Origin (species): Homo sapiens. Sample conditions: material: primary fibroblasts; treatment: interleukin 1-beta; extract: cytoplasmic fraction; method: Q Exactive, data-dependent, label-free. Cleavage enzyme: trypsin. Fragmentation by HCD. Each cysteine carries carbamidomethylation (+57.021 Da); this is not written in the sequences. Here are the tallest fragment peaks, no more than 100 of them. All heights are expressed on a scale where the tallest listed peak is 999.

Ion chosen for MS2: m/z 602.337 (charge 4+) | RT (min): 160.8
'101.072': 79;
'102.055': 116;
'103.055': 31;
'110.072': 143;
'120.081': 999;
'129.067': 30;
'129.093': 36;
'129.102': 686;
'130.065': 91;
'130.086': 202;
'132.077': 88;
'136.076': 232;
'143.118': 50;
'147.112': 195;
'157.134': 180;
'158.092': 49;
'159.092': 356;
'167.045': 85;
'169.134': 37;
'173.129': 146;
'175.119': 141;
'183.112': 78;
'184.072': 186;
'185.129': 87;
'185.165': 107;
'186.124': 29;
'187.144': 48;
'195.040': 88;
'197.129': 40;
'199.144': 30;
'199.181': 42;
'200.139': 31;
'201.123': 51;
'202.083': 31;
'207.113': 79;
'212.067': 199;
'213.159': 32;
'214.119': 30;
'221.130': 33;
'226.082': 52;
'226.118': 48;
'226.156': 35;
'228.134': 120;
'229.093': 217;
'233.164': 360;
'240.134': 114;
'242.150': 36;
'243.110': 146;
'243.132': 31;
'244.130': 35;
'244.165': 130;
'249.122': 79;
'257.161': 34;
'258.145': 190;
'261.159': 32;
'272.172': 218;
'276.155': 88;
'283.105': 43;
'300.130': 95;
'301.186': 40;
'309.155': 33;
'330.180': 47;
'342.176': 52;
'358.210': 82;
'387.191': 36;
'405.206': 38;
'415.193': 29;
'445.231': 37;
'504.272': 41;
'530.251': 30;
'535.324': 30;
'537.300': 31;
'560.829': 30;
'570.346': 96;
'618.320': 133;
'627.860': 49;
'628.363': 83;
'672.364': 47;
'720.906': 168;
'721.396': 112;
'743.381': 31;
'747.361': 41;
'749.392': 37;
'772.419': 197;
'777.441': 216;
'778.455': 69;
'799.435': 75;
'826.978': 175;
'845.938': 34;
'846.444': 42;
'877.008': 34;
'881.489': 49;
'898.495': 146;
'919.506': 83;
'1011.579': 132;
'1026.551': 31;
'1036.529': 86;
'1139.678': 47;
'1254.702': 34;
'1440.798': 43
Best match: NNALNQVVLWDKIVLRGDNPK (near certain)
Modified residues: none
Intensity explained: 36%
From protein: Signal peptidase complex subunit 3 (SPCS3, P61009)
Residues: 97-117
Protein's organism: Homo sapiens
Neutral mass: 2405.319 Da
Fragment matches: y1-H2O = 129.102 | Imm-W = 159.092 | b2 = 229.093 | y13^2 = 777.441 | y1-NH3 = 130.086 | b2-NH3 = 212.067 | y1 = 147.112 | y14^2 = 826.978 | y12^2 = 720.906 | y8 = 898.495 | y9 = 1011.579 | y2 = 244.165 | y10^2 = 570.346 | b3 = 300.130 | y3 = 358.210 | Imm-Q = 101.072 | y7 = 799.435 | internal-NQV = 342.176 | y11^2 = 627.860 | y8-NH3 = 881.489 | y10 = 1139.678 | b3-NH3 = 283.105 | y12 = 1440.798 | y2-H2O = 226.156 | y11 = 1254.702 | y5 = 530.251